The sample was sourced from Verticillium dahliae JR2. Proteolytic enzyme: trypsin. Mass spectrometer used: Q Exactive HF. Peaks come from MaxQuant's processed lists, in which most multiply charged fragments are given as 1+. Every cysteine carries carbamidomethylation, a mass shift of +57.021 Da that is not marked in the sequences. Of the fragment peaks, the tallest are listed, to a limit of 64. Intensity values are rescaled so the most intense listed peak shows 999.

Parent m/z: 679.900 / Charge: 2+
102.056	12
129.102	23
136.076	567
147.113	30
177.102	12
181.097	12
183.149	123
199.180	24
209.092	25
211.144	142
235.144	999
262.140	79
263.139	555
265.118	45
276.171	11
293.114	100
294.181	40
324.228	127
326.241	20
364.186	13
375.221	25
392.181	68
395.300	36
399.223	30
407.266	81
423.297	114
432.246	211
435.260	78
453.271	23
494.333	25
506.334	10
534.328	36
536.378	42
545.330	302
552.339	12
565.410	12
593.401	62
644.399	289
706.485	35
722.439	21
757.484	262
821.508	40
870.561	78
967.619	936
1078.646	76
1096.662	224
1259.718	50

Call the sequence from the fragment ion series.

Precursor at m/z 679.900 and 2+, hence neutral mass 1357.785 Da.

y ladder, read from the C-terminal end, beginning with water plus a proton (19.018):
y1 147.113: +128.095 = K
y2 262.140: +115.027 = D
y3 375.221: +113.081 = L/I
y4 432.246: +57.025 = G
y5 545.330: +113.084 = L/I
y6 644.399: +99.069 = V
y7 757.484: +113.085 = L/I
y8 870.561: +113.077 = L/I
y9 967.619: +97.058 = P
y10 1096.662: +129.043 = E
y11 1259.718: +163.056 = Y
Interval from the last y ion to the full peptide (MH+): 99.07 = V

In the b series, reading runs from the N-terminus and begins at a proton (1.007):
b2 263.139: +262.132 = a gap (could be V + Y, in either order)
b3 392.181: +129.042 = E

Peptide match VYEPLLVLGLDK; calc. mass 1357.786 Da. Telling L from I takes more than these masses.

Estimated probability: 0.99
Assigned peaks: imm. E at 102.056 | y1-H2O at 129.102 | imm. Y at 136.076 | y1 at 147.113 | internal PL-CO at 183.149 | internal PL at 211.144 | a2 at 235.144 | y2 at 262.140 | b2 at 263.139 | internal YE-CO at 265.118 | internal YE at 293.114 | internal PLL at 324.228 | a3 at 364.186 | y3 at 375.221 | b3 at 392.181 | internal LGLD at 399.223 | internal PLLV at 423.297 | y4 at 432.246 | internal EPLL at 453.271 | internal PLLVL at 536.378 | y5 at 545.330 | internal PLLVLG at 593.401 | y6 at 644.399 | y7 at 757.484 | y8 at 870.561 | y9 at 967.619 | y10-H2O at 1078.646 | y10 at 1096.662 | y11 at 1259.718